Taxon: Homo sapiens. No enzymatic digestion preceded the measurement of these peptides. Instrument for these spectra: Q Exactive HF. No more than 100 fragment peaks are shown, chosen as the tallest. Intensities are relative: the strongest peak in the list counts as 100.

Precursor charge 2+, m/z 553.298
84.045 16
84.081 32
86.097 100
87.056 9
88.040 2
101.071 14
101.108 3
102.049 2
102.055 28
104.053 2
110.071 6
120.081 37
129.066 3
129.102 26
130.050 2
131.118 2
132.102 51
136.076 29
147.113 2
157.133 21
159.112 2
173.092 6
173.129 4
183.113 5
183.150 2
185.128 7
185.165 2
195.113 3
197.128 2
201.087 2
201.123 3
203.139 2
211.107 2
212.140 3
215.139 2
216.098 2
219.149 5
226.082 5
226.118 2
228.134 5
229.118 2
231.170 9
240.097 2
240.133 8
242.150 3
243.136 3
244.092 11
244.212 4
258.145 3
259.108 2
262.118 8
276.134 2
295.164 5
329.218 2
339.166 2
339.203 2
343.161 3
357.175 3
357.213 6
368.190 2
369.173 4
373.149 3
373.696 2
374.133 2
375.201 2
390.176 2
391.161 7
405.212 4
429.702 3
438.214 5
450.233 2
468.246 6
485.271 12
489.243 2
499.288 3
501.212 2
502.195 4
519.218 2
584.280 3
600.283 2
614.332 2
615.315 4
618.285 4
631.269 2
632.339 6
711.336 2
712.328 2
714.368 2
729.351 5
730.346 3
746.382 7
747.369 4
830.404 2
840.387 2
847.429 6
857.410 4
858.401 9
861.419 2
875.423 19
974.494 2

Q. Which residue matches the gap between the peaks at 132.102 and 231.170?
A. For a gap of 99.068, the match is valine (V), with residue mass 99.068.

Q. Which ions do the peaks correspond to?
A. immonium E-H2O (84.045) | immonium K-NH3 (84.081) | immonium L/I (86.097) | immonium N (87.056) | immonium Q (101.071) | a1 (101.108) | immonium E (102.055) | immonium F (120.081) | y1 (132.102) | int EV-CO (201.123) | int EV-H2O (211.107) | int NE-CO (216.098) | int NE-H2O (226.082) | int VQ (228.134) | int EV (229.118) | y2 (231.170) | b2-H2O (240.133) | b4^2+ (243.136) | int NE (244.092) | b2 (258.145) | int FN (262.118) | int QF (276.134) | a3 (329.218) | int EVQ-H2O (339.166) | b3-H2O (339.203) | int NEV (343.161) | int EVQ (357.175) | b3 (357.213) | int FNE-H2O (373.149) | b6^2+ (373.696) | int VQF (375.201) | int QFN (390.176) | int FNE (391.161) | b7-NH3^2+ (429.702) | b7^2+ (438.214) | b4-NH3 (468.246) | b4 (485.271) | int VQFN (489.243) | int QFNE (519.218) | b5-H2O (614.332) | b5-NH3 (615.315) | b5 (632.339) | b6-NH3 (729.351) | b6 (746.382) | a7 (847.429) | b7-H2O (857.410) | b7-NH3 (858.401) | b7 (875.423) | b8 (974.494)

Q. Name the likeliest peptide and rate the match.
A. KEVQFNEVL
Estimated probability: 0.99
Other possibilities: none found

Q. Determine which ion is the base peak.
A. m/z 86.097: immonium L/I, the immonium ion of leucine or isoleucine.

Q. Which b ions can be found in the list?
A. b2, b3, b4, b5, b6, b7 and b8.

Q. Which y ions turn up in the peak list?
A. y1 and y2.